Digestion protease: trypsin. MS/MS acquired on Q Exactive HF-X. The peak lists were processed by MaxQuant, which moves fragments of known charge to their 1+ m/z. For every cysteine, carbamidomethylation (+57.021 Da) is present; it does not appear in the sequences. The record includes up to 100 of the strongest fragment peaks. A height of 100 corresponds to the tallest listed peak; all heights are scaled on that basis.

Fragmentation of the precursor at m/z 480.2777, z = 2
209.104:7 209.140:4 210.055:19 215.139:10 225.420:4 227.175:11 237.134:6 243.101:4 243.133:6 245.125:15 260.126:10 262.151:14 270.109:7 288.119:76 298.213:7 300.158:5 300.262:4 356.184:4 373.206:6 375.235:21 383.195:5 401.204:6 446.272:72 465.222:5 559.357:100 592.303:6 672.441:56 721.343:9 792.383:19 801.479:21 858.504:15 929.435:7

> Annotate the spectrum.
262.15 is y2 +SR | 375.24 is y3 +I | 446.27 is y4 +A | 559.36 is y5 +L | 672.44 is y6 +I | 801.48 is y7 +E | 858.50 is y8 +G | 288.12 is b3 +TGE | 401.20 is b4 +I | 245.13 is y2-NH3 | 270.11 is b3-H2O | 383.20 is b4-H2O | 260.13 is a3 | 373.21 is a4 | 215.14 is internal EI-CO | 227.18 is internal IL | 243.13 is internal EI | 298.21 is internal ILA | 300.16 is internal GEI

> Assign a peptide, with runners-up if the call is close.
{"TGEILAISR": "firm"}

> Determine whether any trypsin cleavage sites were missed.
Zero missed sites.

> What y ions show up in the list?
y2, y3, y4, y5, y6, y7 and y8.

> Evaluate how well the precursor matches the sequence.
m/z calculated: 480.2796. Resulting error: -4.1 ppm.